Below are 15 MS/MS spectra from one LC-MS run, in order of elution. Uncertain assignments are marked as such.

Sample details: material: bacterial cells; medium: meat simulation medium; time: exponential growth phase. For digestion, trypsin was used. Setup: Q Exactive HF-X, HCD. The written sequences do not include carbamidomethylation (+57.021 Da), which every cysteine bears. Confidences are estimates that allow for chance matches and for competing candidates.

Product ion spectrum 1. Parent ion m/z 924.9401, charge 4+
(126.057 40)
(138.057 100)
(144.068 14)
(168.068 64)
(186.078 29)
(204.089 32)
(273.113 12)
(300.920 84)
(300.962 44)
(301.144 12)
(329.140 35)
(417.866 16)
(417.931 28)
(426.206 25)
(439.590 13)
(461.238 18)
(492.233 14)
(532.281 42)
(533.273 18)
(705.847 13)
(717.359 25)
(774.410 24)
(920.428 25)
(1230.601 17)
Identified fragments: no ion series assigned
Likeliest peptide: no confident match
Precursor neutral mass: 3695.731 Da

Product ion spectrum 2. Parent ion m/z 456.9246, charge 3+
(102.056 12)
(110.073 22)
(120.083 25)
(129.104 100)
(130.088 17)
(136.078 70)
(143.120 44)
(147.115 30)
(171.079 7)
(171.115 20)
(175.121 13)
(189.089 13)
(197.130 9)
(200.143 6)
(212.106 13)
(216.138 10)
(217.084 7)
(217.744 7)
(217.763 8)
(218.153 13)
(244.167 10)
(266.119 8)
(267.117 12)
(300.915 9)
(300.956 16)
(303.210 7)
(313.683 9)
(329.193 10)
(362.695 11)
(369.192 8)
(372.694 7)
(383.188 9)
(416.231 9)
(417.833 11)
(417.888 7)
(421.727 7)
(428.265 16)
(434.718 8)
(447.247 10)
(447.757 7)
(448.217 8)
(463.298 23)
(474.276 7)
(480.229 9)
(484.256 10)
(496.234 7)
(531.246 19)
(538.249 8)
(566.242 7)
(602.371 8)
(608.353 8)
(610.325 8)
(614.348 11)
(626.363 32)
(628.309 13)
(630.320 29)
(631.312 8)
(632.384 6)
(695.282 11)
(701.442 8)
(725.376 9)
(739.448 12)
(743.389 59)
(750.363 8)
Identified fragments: [(102.06, "immonium E"), (129.10, "y1-H2O"), (130.09, "y1-NH3"), (136.08, "immonium Y"), (147.12, "y1"), (313.68, "y5^2"), (463.30, "y4"), (531.25, "b5"), (608.35, "y5-H2O"), (626.36, "y5"), (630.32, "b6"), (725.38, "b7-H2O"), (739.45, "y6"), (743.39, "b7")]
Likeliest peptide: KGESEVLYTSKK - 70%
Precursor neutral mass: 1367.752 Da

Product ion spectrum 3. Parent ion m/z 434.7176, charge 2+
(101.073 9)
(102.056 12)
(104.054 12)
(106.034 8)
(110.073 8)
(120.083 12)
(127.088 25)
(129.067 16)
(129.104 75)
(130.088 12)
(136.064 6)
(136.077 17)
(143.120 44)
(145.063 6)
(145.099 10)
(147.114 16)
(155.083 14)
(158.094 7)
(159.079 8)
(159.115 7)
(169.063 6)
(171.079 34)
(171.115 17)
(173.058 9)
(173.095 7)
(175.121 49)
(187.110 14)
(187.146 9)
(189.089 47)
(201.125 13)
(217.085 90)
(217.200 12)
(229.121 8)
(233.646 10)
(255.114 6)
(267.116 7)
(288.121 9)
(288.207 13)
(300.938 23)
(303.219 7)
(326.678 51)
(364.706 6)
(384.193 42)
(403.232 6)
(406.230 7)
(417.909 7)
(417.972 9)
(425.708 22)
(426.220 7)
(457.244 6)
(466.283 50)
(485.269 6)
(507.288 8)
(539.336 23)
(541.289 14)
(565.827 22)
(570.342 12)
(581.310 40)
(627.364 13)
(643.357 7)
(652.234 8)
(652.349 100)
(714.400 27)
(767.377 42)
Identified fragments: no ion series assigned
Likeliest peptide: not identified
Precursor neutral mass: 867.421 Da

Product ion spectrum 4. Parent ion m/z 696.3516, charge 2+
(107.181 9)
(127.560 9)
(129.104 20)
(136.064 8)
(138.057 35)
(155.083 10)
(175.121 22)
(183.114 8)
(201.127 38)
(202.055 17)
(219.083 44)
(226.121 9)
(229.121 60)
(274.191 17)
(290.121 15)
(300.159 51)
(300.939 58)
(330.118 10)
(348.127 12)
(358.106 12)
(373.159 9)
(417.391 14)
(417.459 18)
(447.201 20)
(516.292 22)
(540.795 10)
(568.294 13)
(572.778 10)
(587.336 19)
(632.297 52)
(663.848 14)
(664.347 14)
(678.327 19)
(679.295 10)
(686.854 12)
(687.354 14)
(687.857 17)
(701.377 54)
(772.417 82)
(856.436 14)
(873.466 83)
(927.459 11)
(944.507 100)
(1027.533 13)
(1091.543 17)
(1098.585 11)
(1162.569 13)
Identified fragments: no ion series assigned
Likeliest peptide: none found
Precursor neutral mass: 1390.689 Da

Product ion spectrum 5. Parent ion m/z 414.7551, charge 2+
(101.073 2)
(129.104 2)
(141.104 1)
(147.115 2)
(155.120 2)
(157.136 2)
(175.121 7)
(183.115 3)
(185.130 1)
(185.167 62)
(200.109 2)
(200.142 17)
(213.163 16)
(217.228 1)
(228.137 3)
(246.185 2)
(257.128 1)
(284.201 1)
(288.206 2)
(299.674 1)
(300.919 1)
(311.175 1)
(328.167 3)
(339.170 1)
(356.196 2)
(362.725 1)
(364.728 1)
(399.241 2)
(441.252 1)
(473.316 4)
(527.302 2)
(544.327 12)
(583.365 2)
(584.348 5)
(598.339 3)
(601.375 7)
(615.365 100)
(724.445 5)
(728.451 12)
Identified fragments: [(101.07, "immonium Q"), (129.10, "y1-H2O"), (147.12, "y1"), (200.14, "a2"), (228.14, "b2"), (246.19, "y2"), (339.17, "b3-NH3"), (356.20, "b3"), (473.32, "y5"), (584.35, "y6-NH3"), (601.38, "y6")]
Likeliest peptide: NIQGAVVK - 75%
Precursor neutral mass: 827.496 Da
Probably co-isolated: VIAQQIR (2+, m/z 414.26): y1 175.12, b2 213.16, b3 284.20, y2 288.21, y4 544.33, y5 615.37, y6 728.45

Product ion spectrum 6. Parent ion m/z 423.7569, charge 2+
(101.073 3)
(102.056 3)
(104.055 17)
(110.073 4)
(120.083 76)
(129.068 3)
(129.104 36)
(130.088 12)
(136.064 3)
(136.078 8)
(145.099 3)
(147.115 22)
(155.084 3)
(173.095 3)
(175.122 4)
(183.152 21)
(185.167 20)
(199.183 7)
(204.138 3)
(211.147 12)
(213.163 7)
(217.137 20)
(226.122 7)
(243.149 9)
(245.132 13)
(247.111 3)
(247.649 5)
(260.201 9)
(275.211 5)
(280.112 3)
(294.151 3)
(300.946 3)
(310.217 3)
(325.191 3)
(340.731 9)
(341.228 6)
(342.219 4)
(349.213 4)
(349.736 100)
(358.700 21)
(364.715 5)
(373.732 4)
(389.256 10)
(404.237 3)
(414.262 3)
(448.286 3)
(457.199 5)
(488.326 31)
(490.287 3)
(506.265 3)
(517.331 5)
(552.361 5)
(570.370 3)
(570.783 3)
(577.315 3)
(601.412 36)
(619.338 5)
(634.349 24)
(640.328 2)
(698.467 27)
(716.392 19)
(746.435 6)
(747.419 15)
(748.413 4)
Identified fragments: [(102.06, "immonium E"), (129.10, "y1-H2O"), (130.09, "y1-NH3"), (147.12, "y1"), (185.17, "a2"), (213.16, "b2"), (349.21, "y3"), (448.29, "y4"), (634.35, "y6")]
Likeliest peptide: VLGEVTTK - 75%
Precursor neutral mass: 845.499 Da

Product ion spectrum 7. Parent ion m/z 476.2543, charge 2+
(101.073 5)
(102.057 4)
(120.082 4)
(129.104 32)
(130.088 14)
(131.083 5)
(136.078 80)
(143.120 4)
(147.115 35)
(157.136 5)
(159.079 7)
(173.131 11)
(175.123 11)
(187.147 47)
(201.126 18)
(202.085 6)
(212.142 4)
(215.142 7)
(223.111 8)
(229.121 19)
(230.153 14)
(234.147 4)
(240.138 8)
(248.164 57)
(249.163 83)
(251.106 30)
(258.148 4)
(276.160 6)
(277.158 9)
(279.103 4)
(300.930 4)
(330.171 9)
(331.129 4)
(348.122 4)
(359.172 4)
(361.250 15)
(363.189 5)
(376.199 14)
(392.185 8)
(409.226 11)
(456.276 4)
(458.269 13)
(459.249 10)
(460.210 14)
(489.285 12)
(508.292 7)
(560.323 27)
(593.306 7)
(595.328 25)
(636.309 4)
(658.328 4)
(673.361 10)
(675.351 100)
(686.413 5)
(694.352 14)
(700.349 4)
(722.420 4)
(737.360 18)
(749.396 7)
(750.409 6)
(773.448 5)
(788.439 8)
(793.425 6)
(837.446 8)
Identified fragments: [(136.08, "immonium Y"), (175.12, "y1"), (249.16, "a2"), (277.16, "b2"), (359.17, "y3-NH3"), (376.20, "y3"), (392.19, "b3"), (489.29, "y4"), (560.32, "y5"), (658.33, "y6-NH3"), (675.35, "y6"), (788.44, "y7")]
Likeliest peptide: YIDAISNR - 90%
Elemental formula: C41H66N12O14 | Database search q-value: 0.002 | Precursor neutral mass: 950.494 Da

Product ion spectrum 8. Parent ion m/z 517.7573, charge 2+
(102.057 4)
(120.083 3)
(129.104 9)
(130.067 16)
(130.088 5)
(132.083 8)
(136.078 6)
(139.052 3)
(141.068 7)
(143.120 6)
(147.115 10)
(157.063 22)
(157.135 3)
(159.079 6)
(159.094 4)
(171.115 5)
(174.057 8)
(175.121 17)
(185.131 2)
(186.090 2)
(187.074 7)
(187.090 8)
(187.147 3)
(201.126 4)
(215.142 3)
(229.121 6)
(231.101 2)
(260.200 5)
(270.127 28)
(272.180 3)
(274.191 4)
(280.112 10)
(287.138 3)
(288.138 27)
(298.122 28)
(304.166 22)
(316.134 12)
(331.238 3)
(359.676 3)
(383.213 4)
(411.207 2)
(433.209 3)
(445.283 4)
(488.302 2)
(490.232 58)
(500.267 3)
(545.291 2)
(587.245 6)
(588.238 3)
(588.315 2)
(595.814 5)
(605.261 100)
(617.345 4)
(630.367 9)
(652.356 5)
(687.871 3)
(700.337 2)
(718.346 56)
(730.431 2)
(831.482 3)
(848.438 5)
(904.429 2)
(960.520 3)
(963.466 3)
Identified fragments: no ion series assigned
Likeliest peptide: none found
Precursor neutral mass: 1033.500 Da

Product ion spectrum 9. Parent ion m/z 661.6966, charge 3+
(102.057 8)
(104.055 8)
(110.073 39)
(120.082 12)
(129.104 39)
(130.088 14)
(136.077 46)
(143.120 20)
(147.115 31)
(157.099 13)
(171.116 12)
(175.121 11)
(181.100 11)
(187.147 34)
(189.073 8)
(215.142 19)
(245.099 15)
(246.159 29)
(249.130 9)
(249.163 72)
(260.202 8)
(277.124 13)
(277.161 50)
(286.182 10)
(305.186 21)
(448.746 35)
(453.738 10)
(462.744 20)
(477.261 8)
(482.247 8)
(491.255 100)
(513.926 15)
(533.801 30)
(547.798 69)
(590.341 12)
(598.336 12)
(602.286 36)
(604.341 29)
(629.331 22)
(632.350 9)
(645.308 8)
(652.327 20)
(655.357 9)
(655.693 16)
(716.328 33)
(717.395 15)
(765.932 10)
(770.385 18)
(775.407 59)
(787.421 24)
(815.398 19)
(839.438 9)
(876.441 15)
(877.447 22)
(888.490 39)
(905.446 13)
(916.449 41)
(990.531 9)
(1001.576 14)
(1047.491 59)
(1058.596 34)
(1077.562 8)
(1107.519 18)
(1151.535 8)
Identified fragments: no ion series assigned
Likeliest peptide: unassigned
Precursor neutral mass: 1982.068 Da

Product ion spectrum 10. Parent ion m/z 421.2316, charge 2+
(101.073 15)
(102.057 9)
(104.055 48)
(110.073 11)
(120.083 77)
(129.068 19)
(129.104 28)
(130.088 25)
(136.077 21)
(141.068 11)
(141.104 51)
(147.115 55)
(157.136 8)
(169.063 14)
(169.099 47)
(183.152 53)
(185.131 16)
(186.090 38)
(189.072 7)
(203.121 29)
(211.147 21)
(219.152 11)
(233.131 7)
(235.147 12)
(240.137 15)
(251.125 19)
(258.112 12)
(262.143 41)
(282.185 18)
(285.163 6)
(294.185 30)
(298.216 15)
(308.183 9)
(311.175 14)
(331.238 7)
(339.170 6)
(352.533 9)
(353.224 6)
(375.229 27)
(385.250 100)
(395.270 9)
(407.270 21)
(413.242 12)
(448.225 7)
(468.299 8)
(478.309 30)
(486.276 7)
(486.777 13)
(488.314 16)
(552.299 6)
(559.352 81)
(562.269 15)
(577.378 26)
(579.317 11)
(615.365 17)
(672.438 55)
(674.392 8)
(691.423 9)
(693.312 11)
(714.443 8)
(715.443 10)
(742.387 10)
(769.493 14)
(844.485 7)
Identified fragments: [(120.08, "immonium F"), (130.09, "y1-NH3"), (136.08, "immonium Y"), (147.12, "y1"), (235.15, "a2"), (294.19, "y2"), (579.32, "y5"), (742.39, "y6")]
Likeliest peptide: VYADVFK - 60%
Precursor neutral mass: 840.449 Da

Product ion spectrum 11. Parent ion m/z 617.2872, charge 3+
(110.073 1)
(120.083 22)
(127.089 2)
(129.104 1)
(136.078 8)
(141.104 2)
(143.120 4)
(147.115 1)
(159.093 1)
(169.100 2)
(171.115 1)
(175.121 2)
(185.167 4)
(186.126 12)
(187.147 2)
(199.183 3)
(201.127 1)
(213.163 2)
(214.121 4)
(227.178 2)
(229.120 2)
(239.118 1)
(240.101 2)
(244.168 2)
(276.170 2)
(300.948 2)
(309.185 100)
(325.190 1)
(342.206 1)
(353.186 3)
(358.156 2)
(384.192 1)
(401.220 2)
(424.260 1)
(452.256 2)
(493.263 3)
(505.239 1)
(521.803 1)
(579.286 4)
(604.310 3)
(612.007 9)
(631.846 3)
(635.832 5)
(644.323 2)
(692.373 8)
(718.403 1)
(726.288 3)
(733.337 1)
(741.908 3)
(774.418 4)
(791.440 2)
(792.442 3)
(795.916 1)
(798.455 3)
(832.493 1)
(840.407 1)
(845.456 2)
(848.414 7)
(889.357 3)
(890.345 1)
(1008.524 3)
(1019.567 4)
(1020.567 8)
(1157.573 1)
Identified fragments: [(110.07, "immonium H"), (120.08, "immonium F"), (136.08, "immonium Y"), (159.09, "immonium W"), (175.12, "y1"), (384.19, "y3-NH3"), (401.22, "y3"), (644.32, "y5"), (726.29, "b8"), (848.41, "y7"), (889.36, "b9")]
Likeliest peptide: GHGSSEGNYIGFGWPER - 75%
Precursor neutral mass: 1848.840 Da

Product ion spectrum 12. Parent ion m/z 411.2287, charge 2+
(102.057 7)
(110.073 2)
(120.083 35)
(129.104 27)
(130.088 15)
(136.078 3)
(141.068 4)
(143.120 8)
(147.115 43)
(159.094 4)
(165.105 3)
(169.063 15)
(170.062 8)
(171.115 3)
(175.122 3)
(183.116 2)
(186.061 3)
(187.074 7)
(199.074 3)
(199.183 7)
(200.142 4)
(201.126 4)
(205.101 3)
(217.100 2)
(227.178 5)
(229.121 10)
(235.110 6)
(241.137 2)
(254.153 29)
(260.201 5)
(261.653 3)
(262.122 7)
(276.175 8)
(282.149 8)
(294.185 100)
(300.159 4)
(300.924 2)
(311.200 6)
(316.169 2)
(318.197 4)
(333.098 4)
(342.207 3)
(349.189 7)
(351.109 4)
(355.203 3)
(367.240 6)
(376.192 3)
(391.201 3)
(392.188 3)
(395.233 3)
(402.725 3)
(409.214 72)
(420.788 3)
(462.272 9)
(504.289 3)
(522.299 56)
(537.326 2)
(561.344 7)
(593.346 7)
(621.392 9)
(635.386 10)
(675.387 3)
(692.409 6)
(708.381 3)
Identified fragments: [(102.06, "a1"), (120.08, "immonium F"), (129.10, "y1-H2O"), (130.09, "y1-NH3"), (143.12, "internal GI-CO"), (147.12, "y1"), (169.06, "b2-H2O"), (171.12, "internal GI"), (187.07, "b2"), (199.18, "internal IL-CO"), (201.13, "internal LD-CO"), (227.18, "internal IL"), (229.12, "internal LD"), (261.65, "y4^2"), (276.18, "y2-H2O"), (282.15, "b3-H2O"), (294.19, "y2"), (300.16, "b3"), (318.20, "y5^2"), (342.21, "internal ILD"), (376.19, "internal LDF"), (391.20, "y3-H2O"), (392.19, "y3-NH3"), (395.23, "b4-H2O"), (409.21, "y3"), (504.29, "y4-H2O"), (522.30, "y4"), (635.39, "y5"), (675.39, "y6-NH3"), (692.41, "y6")]
Likeliest peptide: EGILDFK - 95%
Elemental formula: C38H60N8O12 | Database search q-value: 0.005 | Precursor neutral mass: 820.443 Da

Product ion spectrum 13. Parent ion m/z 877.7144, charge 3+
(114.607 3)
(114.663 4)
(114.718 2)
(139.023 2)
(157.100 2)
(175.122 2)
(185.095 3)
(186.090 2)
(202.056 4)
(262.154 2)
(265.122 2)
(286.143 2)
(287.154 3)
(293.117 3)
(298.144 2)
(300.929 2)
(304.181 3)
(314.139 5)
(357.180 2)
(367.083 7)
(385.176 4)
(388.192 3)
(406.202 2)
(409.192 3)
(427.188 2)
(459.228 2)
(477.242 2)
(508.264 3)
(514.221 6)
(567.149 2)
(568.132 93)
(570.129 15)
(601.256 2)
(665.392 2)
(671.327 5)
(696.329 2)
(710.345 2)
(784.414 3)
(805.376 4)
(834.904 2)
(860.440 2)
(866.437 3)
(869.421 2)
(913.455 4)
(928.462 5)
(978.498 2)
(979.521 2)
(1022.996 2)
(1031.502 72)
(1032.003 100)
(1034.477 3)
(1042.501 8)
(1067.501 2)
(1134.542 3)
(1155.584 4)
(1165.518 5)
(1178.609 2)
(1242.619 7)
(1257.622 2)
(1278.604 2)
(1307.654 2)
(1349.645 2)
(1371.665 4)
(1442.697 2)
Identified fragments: no ion series assigned
Likeliest peptide: none found
Precursor neutral mass: 2630.121 Da

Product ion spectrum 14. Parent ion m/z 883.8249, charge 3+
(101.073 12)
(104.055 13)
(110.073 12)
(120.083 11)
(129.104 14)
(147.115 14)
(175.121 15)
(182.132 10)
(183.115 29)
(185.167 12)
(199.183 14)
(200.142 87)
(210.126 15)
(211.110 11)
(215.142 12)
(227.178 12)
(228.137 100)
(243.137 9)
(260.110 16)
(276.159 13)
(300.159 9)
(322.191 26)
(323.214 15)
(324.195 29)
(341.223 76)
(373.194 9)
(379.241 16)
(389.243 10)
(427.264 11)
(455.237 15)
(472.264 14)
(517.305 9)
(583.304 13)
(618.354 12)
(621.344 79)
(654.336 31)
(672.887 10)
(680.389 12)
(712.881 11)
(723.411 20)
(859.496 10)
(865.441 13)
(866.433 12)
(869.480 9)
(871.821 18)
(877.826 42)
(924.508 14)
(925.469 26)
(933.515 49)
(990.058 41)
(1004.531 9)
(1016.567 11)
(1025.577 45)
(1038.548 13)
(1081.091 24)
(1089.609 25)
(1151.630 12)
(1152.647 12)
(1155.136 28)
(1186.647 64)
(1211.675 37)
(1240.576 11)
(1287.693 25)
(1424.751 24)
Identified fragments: no ion series assigned
Likeliest peptide: none found
Precursor neutral mass: 2648.453 Da

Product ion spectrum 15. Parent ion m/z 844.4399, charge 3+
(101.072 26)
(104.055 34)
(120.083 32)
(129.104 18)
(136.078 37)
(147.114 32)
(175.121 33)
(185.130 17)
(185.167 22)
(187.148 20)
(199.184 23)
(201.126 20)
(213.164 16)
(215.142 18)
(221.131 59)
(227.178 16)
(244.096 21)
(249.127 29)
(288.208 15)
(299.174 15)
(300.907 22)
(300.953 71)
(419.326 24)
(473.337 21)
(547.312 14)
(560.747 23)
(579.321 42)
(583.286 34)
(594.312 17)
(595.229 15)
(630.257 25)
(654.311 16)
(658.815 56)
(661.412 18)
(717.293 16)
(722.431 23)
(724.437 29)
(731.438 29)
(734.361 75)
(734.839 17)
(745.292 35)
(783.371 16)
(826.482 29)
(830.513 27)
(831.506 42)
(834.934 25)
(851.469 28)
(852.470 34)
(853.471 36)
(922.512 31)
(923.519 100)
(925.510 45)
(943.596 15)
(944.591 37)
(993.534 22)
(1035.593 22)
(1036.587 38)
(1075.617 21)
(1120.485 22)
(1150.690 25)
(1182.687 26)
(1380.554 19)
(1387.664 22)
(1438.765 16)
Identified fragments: no ion series assigned
Likeliest peptide: no reliable match
Precursor neutral mass: 2530.298 Da